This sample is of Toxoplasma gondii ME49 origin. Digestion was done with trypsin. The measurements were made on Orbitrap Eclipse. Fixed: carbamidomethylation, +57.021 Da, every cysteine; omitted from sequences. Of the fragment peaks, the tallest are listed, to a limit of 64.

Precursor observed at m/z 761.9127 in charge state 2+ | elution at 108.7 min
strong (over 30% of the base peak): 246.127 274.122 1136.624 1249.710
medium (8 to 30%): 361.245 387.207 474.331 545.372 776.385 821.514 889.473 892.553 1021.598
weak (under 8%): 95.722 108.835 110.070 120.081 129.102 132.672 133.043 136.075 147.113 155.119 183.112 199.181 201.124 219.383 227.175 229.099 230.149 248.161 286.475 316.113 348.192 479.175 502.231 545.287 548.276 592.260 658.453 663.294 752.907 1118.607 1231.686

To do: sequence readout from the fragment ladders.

The 2+ precursor at m/z 761.9127 corresponds to a neutral mass of 1521.811 Da.

The y ladder begins at 19.018 (water plus a proton) and is read from the C-terminus:
y1 147.113: +128.095 = K
y2 248.161: +101.048 = T
y3 361.245: +113.084 = L/I
y4 474.331: +113.086 = L/I
y5 545.372: +71.041 = A
y6 658.453: +113.081 = L/I
y7 821.514: +163.061 = Y
y8 892.553: +71.039 = A
y9 1021.598: +129.045 = E
y10 1136.624: +115.026 = D
y11 1249.710: +113.086 = L/I
MH+ - last y ion: 273.11 = a mass that would fit C(+57.02) + L/I, or S + W

Series: b; read from: N-terminus; start: a proton (1.007):
b2 274.122: +273.115 = a mass that would fit C(+57.02) + L/I, or S + W
b3 387.207: +113.085 = L/I
b4 502.231: +115.024 = D

Together the steps give <273.115>LDEAYLALLTK, with each open stretch written as its mass. L is written for L/I.

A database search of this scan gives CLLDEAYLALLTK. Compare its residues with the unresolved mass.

The gap of 273.115 is C[Carbamidomethyl]L, calculated 273.115.
Calculated mass 1521.811 Da; observed 1521.811 Da.

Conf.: very strong
Fragment matches: {"129.102": "y1-H2O", "133.043": "a1", "136.075": "imm. Y", "147.113": "y1", "199.181": "int LL-CO", "227.175": "int LL", "230.149": "y2-H2O", "246.127": "a2", "248.161": "y2", "274.122": "b2", "316.113": "int DEA", "348.192": "int AYL", "361.245": "y3", "387.207": "b3", "474.331": "y4", "502.231": "b4", "545.372": "y5", "658.453": "y6", "752.907": "precursor-H2O++", "821.514": "y7", "892.553": "y8", "1021.598": "y9", "1118.607": "y10-H2O", "1136.624": "y10", "1231.686": "y11-H2O", "1249.710": "y11"}